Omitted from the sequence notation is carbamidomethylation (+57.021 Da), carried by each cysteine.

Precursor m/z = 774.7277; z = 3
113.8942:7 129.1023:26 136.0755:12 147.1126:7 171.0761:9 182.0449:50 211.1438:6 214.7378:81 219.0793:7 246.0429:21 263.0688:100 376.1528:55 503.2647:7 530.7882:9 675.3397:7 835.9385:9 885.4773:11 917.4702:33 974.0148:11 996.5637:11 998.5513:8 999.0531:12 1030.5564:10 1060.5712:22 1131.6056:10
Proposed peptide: DM[Oxidation]IIYSTTHLAPDM[Oxidation]LEALKK (prob. 0.90)
Modifications: oxidation on M2 and oxidation on M14
Chemical formula: C102H168N24O33S2
Calculated mass: 2321.1647 Da
Error: -1.5 ppm
Share of listed intensity explained: 64%
Bond coverage: 7 of 19
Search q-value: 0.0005
Protein: Fumarate hydratase, alpha subunit (NAMH_1233, B9L5I8)
Protein positions: 15-34
Neutral mass: 2321.161 Da
Stretches of unproven order: D1-M2, S6-L10, P12-K19
Explained peaks: 129.10 y1-H2O | 136.08 imm Y | 147.11 y1 | 263.07 b2 | 376.15 b3 | 530.79 y9++ | 835.94 y15++ | 885.48 y16-CH4SO++ | 917.47 y16++ | 974.01 y17++ | 996.56 y9-CH4SO | 998.55 y18-CH4SO++ | 999.05 y18-CH4SO++ iso1 | 1030.56 y18++ | 1060.57 y9 | 1131.61 y10

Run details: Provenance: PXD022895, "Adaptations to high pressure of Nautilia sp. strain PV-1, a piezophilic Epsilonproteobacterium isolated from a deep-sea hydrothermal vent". Sample origin: Nautilia sp. PV-1. Conditions of this sample: strain: PV-1; material: cells; genome: NZ_CP026530. Digest: trypsin. For these measurements the instrument was Q Exactive HF.